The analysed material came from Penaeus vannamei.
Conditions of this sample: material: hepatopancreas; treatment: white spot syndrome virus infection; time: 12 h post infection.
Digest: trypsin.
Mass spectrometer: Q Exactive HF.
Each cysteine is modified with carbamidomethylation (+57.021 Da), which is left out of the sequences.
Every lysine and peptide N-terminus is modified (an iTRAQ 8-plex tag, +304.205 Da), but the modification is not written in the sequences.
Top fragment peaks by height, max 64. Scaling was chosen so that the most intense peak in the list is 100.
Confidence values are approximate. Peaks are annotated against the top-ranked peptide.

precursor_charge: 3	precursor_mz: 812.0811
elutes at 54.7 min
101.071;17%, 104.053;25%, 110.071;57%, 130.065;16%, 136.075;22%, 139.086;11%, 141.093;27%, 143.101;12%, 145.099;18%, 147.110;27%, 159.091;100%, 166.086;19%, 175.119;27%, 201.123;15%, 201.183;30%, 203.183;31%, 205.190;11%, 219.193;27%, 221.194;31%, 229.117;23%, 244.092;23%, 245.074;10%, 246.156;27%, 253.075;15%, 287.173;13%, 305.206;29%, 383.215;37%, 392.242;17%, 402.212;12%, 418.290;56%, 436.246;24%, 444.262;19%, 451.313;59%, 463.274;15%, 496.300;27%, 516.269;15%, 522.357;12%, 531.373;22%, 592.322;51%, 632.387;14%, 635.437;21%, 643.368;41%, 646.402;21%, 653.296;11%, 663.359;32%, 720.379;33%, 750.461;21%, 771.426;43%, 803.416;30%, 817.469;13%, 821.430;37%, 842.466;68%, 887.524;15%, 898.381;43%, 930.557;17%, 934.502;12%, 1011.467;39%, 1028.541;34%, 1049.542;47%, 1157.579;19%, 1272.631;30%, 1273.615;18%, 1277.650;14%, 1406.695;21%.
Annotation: y(1) +R at 175.119 | y(2) +A at 246.156 | y(3) +H at 383.215 | y(4) +L at 496.300 | y(5) +F at 643.368 | y(6) +Q at 771.426 | y(7) +A at 842.466 | y(8) +W at 1028.541 | y(9) +E at 1157.579 | b(1) +S at 392.242 | b(3) +AE at 592.322 | b(4) +A at 663.359 | b(5) +G at 720.379 | b(6) +T at 821.430 | b(7) +L at 934.502 | b(8) +D at 1049.542 | b(10) +LD at 1277.650 | b(11) +E at 1406.695 | b(6)-H2O at 803.416 | internal LD-CO at 201.123 | internal LD at 229.117 | internal DE at 245.074 | immonium Q at 101.071 | immonium H at 110.071 | immonium W at 159.091
Best match: SAEAGTLDLDEWAQFLHAR (firm)
Modified residues: only the fixed ones
Monoisotopic mass: 2433.2231 Da
Precursor mass error: -0.7 ppm
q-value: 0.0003
Source protein: dynamin GTPase (C7M84_010850, A0A423T315)
Residues: 408-426
Taxon: Penaeus vannamei
Order not fixed by the main ion series: A2-E3, L9-D10